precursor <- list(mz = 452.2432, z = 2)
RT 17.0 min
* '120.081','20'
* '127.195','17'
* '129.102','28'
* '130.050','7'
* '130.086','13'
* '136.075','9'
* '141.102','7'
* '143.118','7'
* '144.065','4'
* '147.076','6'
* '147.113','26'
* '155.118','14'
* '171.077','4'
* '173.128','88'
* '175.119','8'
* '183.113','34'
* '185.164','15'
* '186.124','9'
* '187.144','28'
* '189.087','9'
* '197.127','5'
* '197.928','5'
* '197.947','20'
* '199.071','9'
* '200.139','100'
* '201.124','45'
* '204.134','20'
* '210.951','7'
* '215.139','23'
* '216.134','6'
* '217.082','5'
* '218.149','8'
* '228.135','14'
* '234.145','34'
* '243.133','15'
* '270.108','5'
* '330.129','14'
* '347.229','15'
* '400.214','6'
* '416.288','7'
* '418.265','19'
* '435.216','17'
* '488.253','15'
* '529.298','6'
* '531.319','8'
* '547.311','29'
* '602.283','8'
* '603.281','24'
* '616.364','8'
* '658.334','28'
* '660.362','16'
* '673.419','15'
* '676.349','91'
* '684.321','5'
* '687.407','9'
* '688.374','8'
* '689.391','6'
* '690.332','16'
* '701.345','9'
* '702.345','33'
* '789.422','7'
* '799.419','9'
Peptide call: NLEEALSK
Reliability: very strong, 99%
Bond coverage: 6 of 7; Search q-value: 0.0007; From protein: Disco-interacting protein 2-like C (DIP2C, A0A2B4SBT5); Residues: 264-271; Taxon: Stylophora pistillata; Order not fixed by the main ion series: N1-L2
Marked peaks:
129.102 → y1-H2O
130.086 → y1-NH3
147.113 → y1
200.139 → a2
201.124 → y4-NH3++
216.134 → y2-H2O
228.135 → b2
234.145 → y2
330.129 → int(EEA)
347.229 → y3
418.265 → y4
529.298 → y5-H2O
547.311 → y5
658.334 → y6-H2O
676.349 → y6

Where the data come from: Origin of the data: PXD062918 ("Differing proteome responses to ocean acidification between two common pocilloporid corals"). Taxonomy: Stylophora pistillata. The study asks how two pocilloporid corals, Stylophora pistillata and Pocillopora damicornis, adjust their proteomes to ocean acidification. Colonies were kept for about two months in seawater at control (~480 ppm), moderate (~940 ppm) or high (~2800 ppm) pCO2, and whole-body tissue was analysed by label-free quantitative proteomics with three or more replicates per species and treatment. Conditions of this sample: material: whole body tissue; treatment: seawater pCO2 ~480 ppm (control); time: 62 days; medium: seawater at 28 C; method: Q Exactive HF, label-free. Peptides were produced with trypsin as the protease. These are HCD spectra.